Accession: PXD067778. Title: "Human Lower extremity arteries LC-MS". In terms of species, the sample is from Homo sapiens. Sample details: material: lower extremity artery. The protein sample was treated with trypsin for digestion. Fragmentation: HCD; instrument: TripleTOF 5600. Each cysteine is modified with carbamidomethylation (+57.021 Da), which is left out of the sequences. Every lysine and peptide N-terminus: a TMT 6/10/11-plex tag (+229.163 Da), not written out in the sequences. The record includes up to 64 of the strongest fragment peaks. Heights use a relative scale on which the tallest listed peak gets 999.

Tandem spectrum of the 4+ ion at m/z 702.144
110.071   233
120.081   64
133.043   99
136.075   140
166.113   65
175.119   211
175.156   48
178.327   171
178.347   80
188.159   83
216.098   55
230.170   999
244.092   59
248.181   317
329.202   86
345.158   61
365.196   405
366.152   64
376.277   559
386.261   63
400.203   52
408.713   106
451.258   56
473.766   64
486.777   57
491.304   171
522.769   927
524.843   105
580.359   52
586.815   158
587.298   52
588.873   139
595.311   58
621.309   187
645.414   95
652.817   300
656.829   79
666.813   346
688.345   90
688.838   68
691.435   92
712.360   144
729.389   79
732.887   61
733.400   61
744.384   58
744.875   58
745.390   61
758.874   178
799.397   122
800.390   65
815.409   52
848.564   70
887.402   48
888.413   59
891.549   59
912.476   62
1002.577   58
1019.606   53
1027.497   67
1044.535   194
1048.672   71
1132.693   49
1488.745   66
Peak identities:
376.277 → y1
491.304 → y2
848.564 → y3
1048.672 → y5
524.843 → y5^2+
588.873 → y6^2+
645.414 → y7^2+
729.389 → b5
365.196 → b5^2+
408.713 → b6^2+
1044.535 → b8
522.769 → b8^2+
666.813 → b10^2+
758.874 → b12^2+
815.409 → b13^2+
580.359 → y6-17^2+
712.360 → b5-17
799.397 → b6-17
400.203 → b6-17^2+
912.476 → b7-17
1027.497 → b8-17
216.098 → internal QS
244.092 → internal DQ
345.158 → internal CAL
133.043 → imm. C(cam)
230.170 → intact tag
Candidate: GNRGDSIDQCALIQSIKDK (prob. 99%)
Modifications: only the fixed ones
Formula: C110[13C]12H208N31[15N]3O38S
Calculated mass: 2804.5423 Da
Matched intensity: 59%
Protein: Collagen alpha-3(VI) chain (COL6A3, P12111)
Neutral mass: 2804.547 Da